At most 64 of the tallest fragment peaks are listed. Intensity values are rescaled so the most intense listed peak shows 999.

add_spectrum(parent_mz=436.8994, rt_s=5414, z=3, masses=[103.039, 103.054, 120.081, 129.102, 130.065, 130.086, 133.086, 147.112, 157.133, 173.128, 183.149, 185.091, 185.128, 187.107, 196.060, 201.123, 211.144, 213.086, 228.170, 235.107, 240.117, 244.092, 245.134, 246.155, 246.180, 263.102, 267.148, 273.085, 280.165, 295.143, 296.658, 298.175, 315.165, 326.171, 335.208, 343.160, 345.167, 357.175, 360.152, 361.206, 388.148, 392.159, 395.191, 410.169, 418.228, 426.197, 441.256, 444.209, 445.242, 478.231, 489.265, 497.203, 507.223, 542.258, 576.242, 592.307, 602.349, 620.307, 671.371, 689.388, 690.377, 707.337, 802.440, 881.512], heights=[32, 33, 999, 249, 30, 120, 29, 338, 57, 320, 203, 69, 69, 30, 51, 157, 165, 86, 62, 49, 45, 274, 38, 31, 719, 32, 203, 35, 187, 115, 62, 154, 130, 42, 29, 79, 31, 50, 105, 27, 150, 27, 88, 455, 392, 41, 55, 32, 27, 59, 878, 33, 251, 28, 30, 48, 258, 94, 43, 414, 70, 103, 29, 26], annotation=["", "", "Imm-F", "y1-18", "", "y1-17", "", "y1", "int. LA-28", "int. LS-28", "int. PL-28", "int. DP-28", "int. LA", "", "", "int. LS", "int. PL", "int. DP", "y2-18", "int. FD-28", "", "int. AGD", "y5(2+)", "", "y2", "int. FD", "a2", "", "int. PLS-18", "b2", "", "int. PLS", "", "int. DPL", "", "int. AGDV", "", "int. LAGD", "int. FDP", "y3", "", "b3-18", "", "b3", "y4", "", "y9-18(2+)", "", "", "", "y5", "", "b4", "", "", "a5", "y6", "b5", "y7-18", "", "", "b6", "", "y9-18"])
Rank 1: FFDPLSLAGDVK [99%]
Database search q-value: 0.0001
From protein: Chlorophyll a-b binding protein, chloroplastic (AXG93_3457s1140, A0A176VZD6)
Residues: 210-221
Species: Marchantia polymorpha
Residues the ladder does not order: none

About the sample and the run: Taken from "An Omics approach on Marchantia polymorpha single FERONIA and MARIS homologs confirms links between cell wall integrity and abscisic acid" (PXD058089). Sample from Marchantia polymorpha. Sample details: run type: fraction series; material: thallus with rhizoids; pooled conditions: Tak-1, Tak-2, Mpfer-1, Mpmri-1; extract: strong cation exchange fractionation; fraction: SCX fraction 7. Peptides were generated by digestion with trypsin. Data were collected with HCD fragmentation on Q Exactive Plus.